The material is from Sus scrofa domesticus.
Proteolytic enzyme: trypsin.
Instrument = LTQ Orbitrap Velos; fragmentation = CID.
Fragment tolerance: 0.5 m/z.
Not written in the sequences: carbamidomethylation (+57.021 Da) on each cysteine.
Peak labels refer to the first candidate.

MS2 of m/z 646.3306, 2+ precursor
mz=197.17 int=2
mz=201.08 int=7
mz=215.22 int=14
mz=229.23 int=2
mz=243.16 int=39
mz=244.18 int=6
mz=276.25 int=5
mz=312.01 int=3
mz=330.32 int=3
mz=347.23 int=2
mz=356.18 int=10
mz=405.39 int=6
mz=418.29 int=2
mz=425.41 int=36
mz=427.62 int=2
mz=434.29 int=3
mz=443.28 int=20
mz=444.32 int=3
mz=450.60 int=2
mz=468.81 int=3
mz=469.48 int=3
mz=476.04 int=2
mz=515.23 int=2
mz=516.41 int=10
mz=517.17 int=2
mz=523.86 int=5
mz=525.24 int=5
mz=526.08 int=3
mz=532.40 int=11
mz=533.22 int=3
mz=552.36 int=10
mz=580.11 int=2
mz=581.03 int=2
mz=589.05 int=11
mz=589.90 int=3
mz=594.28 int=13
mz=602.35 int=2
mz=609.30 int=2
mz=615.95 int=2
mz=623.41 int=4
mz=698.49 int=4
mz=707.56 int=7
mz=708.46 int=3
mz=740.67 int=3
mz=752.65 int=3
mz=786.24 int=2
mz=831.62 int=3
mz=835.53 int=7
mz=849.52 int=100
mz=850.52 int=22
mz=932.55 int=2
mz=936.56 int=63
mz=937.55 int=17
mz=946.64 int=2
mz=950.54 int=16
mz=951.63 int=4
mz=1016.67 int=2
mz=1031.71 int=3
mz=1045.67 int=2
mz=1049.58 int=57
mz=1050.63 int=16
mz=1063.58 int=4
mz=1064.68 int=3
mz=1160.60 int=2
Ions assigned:
a2	215.22
b2	243.16
y2	276.25
b3	356.18
y3	405.39
y7++ or b4-H2O	425.41
b4	443.28
b4 M+1	444.32
y8++	468.81
y9-H2O++	516.41
y4	552.36
y5	623.41
y7	849.52
y7 M+1	850.52
y8	936.56
y8 M+1	937.55
b9	1016.67
y9	1049.58
y9 M+1	1050.63
y10-H2O	1160.60
Putative IDs:
  IEISPEAFETR (very high, 99%)
Mods: none
Elemental formula: C57H90N14O20
Mass error: +0.8 ppm
Measured neutral mass: 1290.647 Da
Order not fixed by the main ion series: I1-E2, P5-E6, T10-R11